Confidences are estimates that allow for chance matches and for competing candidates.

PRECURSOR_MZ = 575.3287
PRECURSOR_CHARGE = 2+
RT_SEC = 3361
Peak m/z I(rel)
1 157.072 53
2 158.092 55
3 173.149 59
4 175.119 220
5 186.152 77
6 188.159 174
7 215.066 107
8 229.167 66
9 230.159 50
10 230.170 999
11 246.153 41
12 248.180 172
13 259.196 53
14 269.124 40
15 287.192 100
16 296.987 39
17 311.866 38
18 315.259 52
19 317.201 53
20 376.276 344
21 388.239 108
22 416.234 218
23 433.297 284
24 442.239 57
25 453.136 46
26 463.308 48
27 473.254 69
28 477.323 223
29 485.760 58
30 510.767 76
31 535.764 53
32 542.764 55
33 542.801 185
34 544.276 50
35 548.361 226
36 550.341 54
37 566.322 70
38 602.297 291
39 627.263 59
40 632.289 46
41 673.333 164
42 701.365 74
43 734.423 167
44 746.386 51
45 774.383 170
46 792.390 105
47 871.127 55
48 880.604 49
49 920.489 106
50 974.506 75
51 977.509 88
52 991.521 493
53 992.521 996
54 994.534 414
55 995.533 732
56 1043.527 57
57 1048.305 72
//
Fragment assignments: tag ion 230.170, a1 259.196, b1 287.192, y1 376.276, a2 388.239, b2 416.234, b3 473.254, y2 477.323, y3 548.361, prec-18(2+) 566.322, b4 602.297, b5 673.333, y5 734.423, a6 746.386, b6 774.383
Sequence: [+229.1629]-GEGEATK[+229.1629], very strong, 99%
Elemental formula: C43[13C]8H86N10[15N]2O17 | Calculated mass: 1148.6443 Da | Precursor mass error: -1.3 ppm | Bonds covered: 6 of 6 | Observed mass: 1148.643 Da | Specificity: one end was not made by the enzyme | Residues whose order the peaks leave open: none

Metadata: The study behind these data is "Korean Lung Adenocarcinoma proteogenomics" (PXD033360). This sample is of Homo sapiens origin. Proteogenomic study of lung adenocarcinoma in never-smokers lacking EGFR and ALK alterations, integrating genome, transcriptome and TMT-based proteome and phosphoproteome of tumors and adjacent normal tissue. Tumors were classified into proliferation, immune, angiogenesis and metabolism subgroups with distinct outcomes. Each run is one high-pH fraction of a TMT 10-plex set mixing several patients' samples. Sample conditions: material: lung tissue; clinical group: never-smoker lung adenocarcinoma without EGFR or ALK alteration; extract: tryptic peptides, high-pH reversed-phase fraction, global proteome; fraction: 12. Digestion enzyme: trypsin. Which instrument and fragmentation? Q Exactive and HCD.